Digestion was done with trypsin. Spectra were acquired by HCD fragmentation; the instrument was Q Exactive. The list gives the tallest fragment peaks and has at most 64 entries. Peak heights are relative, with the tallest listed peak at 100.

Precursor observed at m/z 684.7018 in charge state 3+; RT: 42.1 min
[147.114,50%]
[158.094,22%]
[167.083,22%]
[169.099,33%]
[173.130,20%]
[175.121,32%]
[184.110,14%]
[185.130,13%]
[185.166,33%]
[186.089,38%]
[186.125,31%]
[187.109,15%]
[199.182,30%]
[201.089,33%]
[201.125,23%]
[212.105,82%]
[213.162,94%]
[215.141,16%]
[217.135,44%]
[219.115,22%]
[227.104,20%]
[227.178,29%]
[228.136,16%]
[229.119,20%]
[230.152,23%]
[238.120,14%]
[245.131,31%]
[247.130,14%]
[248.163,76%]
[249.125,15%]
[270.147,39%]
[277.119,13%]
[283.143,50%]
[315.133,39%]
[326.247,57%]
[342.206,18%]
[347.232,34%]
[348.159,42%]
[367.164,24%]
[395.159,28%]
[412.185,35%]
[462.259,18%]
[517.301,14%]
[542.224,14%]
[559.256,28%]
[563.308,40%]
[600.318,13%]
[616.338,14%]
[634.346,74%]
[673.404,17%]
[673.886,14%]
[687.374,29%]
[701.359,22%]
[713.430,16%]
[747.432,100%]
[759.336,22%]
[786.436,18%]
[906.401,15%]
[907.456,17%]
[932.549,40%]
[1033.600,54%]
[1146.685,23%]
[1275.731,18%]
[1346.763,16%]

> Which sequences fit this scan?
- FPNAEFAEITK[Carbamidomethyl]LATDVTK, probable, 90%

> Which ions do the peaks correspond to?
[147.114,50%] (y1+)
[158.094,22%] (int NA-CO)
[167.083,22%] (n/a)
[169.099,33%] (n/a)
[173.130,20%] (int VT-CO)
[175.121,32%] (n/a)
[184.110,14%] (int PN-CO)
[185.130,13%] (int LA)
[185.166,33%] (n/a)
[186.089,38%] (int NA)
[186.125,31%] (n/a)
[187.109,15%] (n/a)
[199.182,30%] (n/a)
[201.089,33%] (int AE)
[201.125,23%] (int VT)
[212.105,82%] (int PN)
[213.162,94%] (n/a)
[215.141,16%] (int IT)
[217.135,44%] (a2+)
[219.115,22%] (int FA)
[227.104,20%] (n/a)
[227.178,29%] (n/a)
[228.136,16%] (n/a)
[229.119,20%] (n/a)
[230.152,23%] (y2-H2O+)
[238.120,14%] (n/a)
[245.131,31%] (b2+)
[247.130,14%] (n/a)
[248.163,76%] (y2+)
[249.125,15%] (int EF-CO)
[270.147,39%] (n/a)
[277.119,13%] (int EF)
[283.143,50%] (int PNA)
[315.133,39%] (int NAE)
[326.247,57%] (n/a)
[342.206,18%] (n/a)
[347.232,34%] (y3+)
[348.159,42%] (int AEF)
[367.164,24%] (n/a)
[395.159,28%] (n/a)
[412.185,35%] (int PNAE)
[462.259,18%] (y4+)
[517.301,14%] (y9++)
[542.224,14%] (b5-NH3+)
[559.256,28%] (b5+)
[563.308,40%] (y5+)
[600.318,13%] (n/a)
[616.338,14%] (y6-H2O+)
[634.346,74%] (y6+)
[673.404,17%] (n/a)
[673.886,14%] (y12++)
[687.374,29%] (n/a)
[701.359,22%] (b12-NH3++)
[713.430,16%] (n/a)
[747.432,100%] (y7+)
[759.336,22%] (n/a)
[786.436,18%] (n/a)
[906.401,15%] (b8+)
[907.456,17%] (n/a)
[932.549,40%] (y8+)
[1033.600,54%] (y9+)
[1146.685,23%] (y10+)
[1275.731,18%] (y11+)
[1346.763,16%] (y12+)

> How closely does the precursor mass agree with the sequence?
The deviation from the calculated m/z of 684.6931 is +12.7 ppm.

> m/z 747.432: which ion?
m/z: 747.432 | Ion: y7+ | Description: the last 7 residues (LATDVTK), charge 1+

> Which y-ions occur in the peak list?
y1, y2, y3, y4, y5, y6, y7, y8, y9, y10, y11 and y12.